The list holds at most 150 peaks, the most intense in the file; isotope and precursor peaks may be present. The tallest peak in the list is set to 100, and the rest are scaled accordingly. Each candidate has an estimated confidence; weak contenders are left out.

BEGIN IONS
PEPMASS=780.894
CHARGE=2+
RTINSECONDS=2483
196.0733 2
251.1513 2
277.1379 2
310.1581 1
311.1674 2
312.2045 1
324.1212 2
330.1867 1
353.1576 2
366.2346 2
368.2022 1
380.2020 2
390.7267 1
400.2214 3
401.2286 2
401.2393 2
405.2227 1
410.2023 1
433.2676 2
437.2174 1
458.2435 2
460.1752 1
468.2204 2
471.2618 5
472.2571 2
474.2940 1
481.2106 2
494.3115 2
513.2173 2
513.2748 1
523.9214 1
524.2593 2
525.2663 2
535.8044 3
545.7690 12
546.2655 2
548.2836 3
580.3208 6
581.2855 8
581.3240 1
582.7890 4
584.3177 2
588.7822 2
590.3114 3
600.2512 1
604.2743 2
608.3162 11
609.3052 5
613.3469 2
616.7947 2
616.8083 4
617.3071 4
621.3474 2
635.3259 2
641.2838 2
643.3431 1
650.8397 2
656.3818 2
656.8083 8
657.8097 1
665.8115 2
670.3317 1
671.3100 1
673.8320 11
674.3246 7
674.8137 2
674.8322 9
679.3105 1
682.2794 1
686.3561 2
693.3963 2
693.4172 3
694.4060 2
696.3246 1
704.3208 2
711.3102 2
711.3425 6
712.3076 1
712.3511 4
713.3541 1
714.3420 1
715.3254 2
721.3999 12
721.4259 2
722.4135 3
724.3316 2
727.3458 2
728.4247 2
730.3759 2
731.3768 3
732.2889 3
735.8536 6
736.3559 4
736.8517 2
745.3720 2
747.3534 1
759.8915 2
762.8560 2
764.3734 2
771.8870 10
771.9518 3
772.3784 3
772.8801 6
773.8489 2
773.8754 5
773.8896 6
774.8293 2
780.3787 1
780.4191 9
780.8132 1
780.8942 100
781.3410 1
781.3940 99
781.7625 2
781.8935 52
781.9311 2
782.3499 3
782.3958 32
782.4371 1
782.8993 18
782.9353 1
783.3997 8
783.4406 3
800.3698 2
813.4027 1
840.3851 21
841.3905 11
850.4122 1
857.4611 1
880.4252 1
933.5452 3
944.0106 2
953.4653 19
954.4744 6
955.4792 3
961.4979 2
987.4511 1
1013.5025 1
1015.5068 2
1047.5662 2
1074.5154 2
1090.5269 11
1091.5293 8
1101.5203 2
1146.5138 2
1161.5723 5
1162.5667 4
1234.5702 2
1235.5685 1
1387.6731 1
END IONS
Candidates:
1. TINAAHIEYSTANR (prob. 0.99)
Modified residues: none; Calculated mass: 1559.7692 Da; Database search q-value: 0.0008
Fragment annotation: 251.1513 = HI internal, 311.1674 = b3-18, 400.2214 = b4, 471.2618 = b5, 545.7690 = y9^2, 546.2655 = y9^2 iso1, 548.2836 = y5, 580.3208 = a6, 581.2855 = y10^2, 581.3240 = a6 iso1, 590.3114 = b6-18, 608.3162 = b6, 616.8083 = y11^2, 617.3071 = y11^2 iso1, 673.8320 = y12^2, 711.3425 = y6, 712.3511 = y6 iso1, 713.3541 = y6 iso2, 721.3999 = b7, 730.3759 = y13^2, 771.8870 = p-18^2, 772.3784 = p-17^2, 780.8942 = p^2, 781.3940 = p^2 iso1, 781.8935 = p^2 iso2, 782.3958 = p^2 iso3, 840.3851 = y7, 841.3905 = y7 iso1, 953.4653 = y8, 954.4744 = y8 iso1, 955.4792 = y8 iso2, 1013.5025 = b9, 1090.5269 = y9, 1091.5293 = y9 iso1, 1161.5723 = y10, 1162.5667 = y10 iso1

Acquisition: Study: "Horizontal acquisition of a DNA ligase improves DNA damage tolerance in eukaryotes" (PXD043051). Sample organism: Adineta vaga. The proteins underwent trypsin digestion. Spectra were acquired on timsTOF Pro.